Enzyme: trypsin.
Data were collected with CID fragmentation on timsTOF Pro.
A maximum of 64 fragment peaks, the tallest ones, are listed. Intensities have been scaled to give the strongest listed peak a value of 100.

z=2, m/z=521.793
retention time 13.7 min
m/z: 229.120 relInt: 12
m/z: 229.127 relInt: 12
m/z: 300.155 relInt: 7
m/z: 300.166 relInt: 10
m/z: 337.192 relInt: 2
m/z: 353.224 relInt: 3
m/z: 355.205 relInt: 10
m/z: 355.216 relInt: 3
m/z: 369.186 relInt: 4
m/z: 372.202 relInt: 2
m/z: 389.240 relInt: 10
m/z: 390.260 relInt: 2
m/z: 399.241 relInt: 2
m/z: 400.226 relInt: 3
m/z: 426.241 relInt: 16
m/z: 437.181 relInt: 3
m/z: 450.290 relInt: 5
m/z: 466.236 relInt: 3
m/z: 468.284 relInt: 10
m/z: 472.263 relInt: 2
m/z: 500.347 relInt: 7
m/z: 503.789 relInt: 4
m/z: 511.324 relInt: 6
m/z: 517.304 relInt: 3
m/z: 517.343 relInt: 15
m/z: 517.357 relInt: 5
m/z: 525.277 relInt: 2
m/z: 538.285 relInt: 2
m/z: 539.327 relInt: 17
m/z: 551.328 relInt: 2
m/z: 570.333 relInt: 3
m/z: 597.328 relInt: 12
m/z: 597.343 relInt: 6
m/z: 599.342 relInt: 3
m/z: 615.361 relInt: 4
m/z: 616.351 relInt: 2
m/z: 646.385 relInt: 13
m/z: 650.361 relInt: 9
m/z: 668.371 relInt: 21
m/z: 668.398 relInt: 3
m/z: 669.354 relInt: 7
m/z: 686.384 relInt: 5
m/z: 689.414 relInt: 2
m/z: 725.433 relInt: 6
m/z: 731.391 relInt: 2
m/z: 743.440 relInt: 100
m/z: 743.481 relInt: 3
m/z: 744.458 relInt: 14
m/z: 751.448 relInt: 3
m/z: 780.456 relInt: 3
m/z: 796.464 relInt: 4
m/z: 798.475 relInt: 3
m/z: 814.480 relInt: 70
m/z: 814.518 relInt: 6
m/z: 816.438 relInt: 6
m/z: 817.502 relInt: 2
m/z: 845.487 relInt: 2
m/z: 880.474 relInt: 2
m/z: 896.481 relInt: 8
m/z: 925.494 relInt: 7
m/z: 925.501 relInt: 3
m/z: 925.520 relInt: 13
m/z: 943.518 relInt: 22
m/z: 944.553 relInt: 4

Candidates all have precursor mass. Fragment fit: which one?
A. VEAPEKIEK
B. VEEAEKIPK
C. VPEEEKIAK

The answer is VEAPEKIEK, option A.

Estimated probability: 99%
Ion assignments: 229.12 is b2 | 300.16 is b3 | 389.24 is y3 | 426.24 is internal-APEK | 468.28 is internal-PEKI | 472.26 is y8++ | 517.34 is y4 | 597.33 is internal-PEKIE | 646.39 is y5 | 725.43 is y6-H2O | 743.44 is y6 | 796.46 is y7-H2O | 814.48 is y7 | 896.48 is b8 | 925.50 is y8-H2O | 943.52 is y8